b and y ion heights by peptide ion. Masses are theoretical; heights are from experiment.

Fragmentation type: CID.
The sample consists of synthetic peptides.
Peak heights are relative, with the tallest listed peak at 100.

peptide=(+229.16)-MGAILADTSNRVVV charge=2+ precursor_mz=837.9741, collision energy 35
361.211 = 6 b1
418.232 = 7 b2
472.324 = 2 y4
489.269 = 18 b3
537.301 = 2 y10²⁺
586.367 = 2 y5
593.843 = 2 y11²⁺
602.353 = 21 b4
629.362 = 4 y12²⁺
657.872 = 4 y13²⁺
673.399 = 4 y6
680.366 = 26 b11²⁺
715.437 = 29 b5
729.900 = 31 b12²⁺
774.447 = 88 y7
779.435 = 100 b13²⁺
786.474 = 19 b6
889.474 = 10 y8
901.501 = 71 b7
960.511 = 14 y9
1002.549 = 4 b8
1073.595 = 20 y10
1089.581 = 3 b9
1186.679 = 10 y11
1203.624 = 3 b10
1257.716 = 4 y12
1314.738 = 13 y13

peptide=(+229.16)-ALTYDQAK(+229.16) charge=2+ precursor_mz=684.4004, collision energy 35
301.207 = 22 b1
376.276 = 27 y1
414.291 = 23 b2
447.313 = 12 y2
515.339 = 21 b3
575.371 = 89 y3
678.402 = 4 b4
690.398 = 9 y4
793.429 = 100 b5
853.462 = 27 y5
921.488 = 14 b6
954.509 = 38 y6
992.525 = 15 b7
1067.593 = 25 y7

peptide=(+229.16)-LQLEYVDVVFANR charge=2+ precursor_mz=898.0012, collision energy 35
343.254 = 23 b1
360.199 = 7 y3
410.719 = 3 y7²⁺
460.253 = 1 y8²⁺
471.313 = 38 b2
507.267 = 13 y4
541.785 = 2 y9²⁺
584.397 = 18 b3
606.336 = 10 y5
662.848 = 5 y11²⁺
705.404 = 100 y6
713.440 = 56 b4
726.878 = 9 y12²⁺
820.431 = 26 y7
876.503 = 40 b5
919.500 = 22 y8
975.571 = 20 b6
1082.563 = 34 y9
1090.598 = 99 b7
1189.667 = 14 b8
1211.605 = 30 y10
1288.735 = 19 b9
1324.690 = 22 y11
1435.803 = 19 b10
1452.748 = 24 y12
1506.841 = 1 b11
1620.883 = 9 b12

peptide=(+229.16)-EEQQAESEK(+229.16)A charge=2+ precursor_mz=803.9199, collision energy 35
359.213 = 18 b1
447.313 = 29 y2
488.255 = 29 b2
576.355 = 15 y3
616.314 = 39 b3
663.387 = 68 y4
744.373 = 42 b4
759.396 = 100 b9²⁺
792.430 = 20 y5
815.410 = 19 b5
863.467 = 44 y6
944.452 = 55 b6
991.526 = 19 y7
1031.484 = 14 b7
1119.584 = 26 y8
1160.527 = 29 b8
1248.627 = 17 y9

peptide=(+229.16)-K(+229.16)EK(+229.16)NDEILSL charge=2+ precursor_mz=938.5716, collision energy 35
574.345 = 1 y5
587.428 = 4 b1
651.903 = 100 b5²⁺
716.471 = 50 b2
772.966 = 52 b7²⁺
829.508 = 68 b8²⁺
873.024 = 29 b9²⁺
1073.729 = 1 b3
1160.672 = 4 y8
1289.715 = 2 y9
1302.798 = 2 b5

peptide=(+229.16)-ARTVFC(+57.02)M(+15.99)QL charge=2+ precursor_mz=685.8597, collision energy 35
260.160 = 3 y2
301.207 = 4 b1
402.750 = 5 b5²⁺
407.196 = 7 y3
457.308 = 7 b2
482.765 = 17 b6²⁺
535.760 = 3 y8²⁺
556.283 = 17 b7²⁺
558.356 = 4 b3
567.227 = 16 y4
620.312 = 100 b8²⁺
657.424 = 27 b4
714.295 = 5 y5
804.493 = 26 b5
813.363 = 2 y6
914.411 = 2 y7
964.524 = 8 b6
1070.512 = 4 y8
1111.559 = 13 b7